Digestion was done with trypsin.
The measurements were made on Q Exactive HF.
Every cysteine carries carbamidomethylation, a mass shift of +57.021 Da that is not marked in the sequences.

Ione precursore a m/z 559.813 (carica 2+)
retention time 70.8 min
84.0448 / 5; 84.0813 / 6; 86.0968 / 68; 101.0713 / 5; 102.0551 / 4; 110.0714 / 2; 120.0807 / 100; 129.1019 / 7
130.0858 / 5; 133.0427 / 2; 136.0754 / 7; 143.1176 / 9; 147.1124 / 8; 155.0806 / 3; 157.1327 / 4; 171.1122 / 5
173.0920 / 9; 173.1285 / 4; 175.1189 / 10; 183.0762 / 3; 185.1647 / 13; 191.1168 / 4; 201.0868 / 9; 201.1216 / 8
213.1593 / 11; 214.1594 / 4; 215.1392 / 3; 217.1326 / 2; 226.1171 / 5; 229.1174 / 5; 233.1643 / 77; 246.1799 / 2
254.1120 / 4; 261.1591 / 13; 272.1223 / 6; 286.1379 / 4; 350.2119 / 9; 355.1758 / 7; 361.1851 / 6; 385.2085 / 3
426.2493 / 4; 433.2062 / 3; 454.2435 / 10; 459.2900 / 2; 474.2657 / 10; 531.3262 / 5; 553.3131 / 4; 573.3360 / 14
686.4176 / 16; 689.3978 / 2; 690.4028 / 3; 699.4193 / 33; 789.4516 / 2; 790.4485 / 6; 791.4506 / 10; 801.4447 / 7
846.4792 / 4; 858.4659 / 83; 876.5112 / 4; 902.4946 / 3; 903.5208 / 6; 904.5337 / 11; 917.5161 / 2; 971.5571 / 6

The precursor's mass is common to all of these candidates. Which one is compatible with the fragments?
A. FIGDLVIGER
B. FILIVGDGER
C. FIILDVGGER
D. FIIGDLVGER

A - FIGDLVIGER. For the b and y ions, the match counts are 10 for A, 5 for B, 5 for C and 6 for D.

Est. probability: 0.99
Interpreted peaks: 120.0807 (Imm-F), 858.4659 (y8), 233.1643 (a2), 86.0968 (Imm-L/I), 686.4176 (y6), 573.3360 (y5), 261.1591 (b2), 185.1647 (LV-CO internal), 213.1593 (LV internal), 474.2657 (y4), 175.1189 (y1), 143.1176 (IG-CO internal), 201.1216 (DL-CO internal), 801.4447 (y7), 971.5571 (y9), 361.1851 (y3), 84.0448 (Imm-E-H2O), 229.1174 (DL internal), 171.1122 (IG internal), 102.0551 (Imm-E), 286.1379 (IGD internal), 385.2085 (GDLV internal), 433.2062 (b4)